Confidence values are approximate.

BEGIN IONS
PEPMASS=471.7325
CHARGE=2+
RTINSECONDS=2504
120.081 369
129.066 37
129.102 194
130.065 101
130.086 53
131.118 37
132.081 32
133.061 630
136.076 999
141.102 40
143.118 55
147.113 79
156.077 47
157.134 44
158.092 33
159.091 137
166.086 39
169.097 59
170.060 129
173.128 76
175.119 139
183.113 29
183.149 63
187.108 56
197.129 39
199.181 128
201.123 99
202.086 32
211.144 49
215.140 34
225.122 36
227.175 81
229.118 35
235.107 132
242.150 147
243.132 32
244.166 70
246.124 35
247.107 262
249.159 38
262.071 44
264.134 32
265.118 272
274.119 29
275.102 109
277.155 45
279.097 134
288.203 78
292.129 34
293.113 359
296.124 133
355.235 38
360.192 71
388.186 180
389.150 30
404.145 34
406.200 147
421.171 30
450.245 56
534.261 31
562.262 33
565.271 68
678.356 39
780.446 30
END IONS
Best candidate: EYLLQYN 80%
Measured neutral mass: 941.450 Da
Fragment annotation: 136.076 [imm Y]; 133.061 [y1]; 293.113 [b2]; 265.118 [a2]; 388.186 [b3-H2O]; 406.200 [b3]; 242.150 [internal LQ]; 279.097 [y2-NH3]; 296.124 [y2]; 199.181 [internal LL-CO]; 275.102 [b2-H2O]; 227.175 [internal LL]; 277.155 [internal YL]; 355.235 [internal LLQ]; 249.159 [internal YL-CO]; 292.129 [internal QY]; 264.134 [internal QY-CO]

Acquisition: Sample species: Mus musculus. Kidney mitochondrial membranes (20 µg) digested with trypsin in 0.5% deoxycholate for 48 h; deoxycholate removed by ethyl acetate extraction; nano C18 reverse-phase LC, 84 min gradient; Q Exactive Plus, HCD top-10 DDA, label-free. Sample conditions: material: kidney mitochondrial membranes; genotype: wild type; health: healthy; time: age 4-5 weeks. Digestion protease: trypsin. Ion dissociation was performed by HCD.